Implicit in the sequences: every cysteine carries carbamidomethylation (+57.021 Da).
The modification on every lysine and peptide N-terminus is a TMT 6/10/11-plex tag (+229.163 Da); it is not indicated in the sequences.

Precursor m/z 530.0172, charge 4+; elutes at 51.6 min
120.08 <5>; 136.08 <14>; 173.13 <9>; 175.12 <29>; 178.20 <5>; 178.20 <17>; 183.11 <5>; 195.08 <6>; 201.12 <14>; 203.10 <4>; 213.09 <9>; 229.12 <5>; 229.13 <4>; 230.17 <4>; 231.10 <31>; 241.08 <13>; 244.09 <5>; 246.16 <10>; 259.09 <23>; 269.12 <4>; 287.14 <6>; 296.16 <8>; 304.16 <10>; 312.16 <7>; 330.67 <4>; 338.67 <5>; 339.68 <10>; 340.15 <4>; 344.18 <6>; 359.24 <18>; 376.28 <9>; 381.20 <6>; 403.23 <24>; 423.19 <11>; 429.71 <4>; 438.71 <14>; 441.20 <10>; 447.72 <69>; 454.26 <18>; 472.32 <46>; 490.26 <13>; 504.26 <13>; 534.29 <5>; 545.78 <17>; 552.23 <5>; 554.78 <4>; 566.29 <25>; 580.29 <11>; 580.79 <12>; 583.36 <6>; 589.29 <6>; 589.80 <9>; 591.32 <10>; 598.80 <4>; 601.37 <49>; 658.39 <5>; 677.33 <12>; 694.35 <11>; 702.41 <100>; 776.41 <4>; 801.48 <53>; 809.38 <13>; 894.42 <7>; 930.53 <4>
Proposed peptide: SHHSTDITSLDQYVER
Probability: 99%
Theoretical neutral mass: 2116.0388 Da; Error: +0.4 ppm; Cleavages seen: 12 of 15; From protein: Endoplasmin (Hsp90b1, P08113); Residues: 515-530; Species: Mus musculus; Observed mass: 2116.040 Da; Specificity: one end was not made by the enzyme; Order not fixed by the main ion series: S1-H2, T5-D6, S9-L10
Interpreted peaks:
136.08: immonium Y
175.12: y1
230.17: whole tag
287.14: y2-NH3
296.16: b3^2
304.16: y2
330.67: b4-H2O^2
338.67: y5-H2O^2
339.68: b4^2
381.20: b5-H2O^2
403.23: y3
438.71: b6-H2O^2
447.72: b6^2
454.26: b2
504.26: b7^2
545.78: b8-H2O^2
554.78: b8^2
566.29: y4
589.29: b9-H2O^2
591.32: b3
677.33: y5-NH3
694.35: y5
809.38: y6
894.42: b6

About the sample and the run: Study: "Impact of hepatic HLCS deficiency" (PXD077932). The sample comes from Mus musculus. Recorded for this sample: run type: fraction series; material: liver; genotype: Hlcs floxed; time: 24 h fasted; tmt mix: eGFP-injected control and iCre-injected Hlcs liver knockout; fraction: 21. Digestion: trypsin. The instrument in this experiment was Orbitrap Fusion Lumos; ions were fragmented by HCD.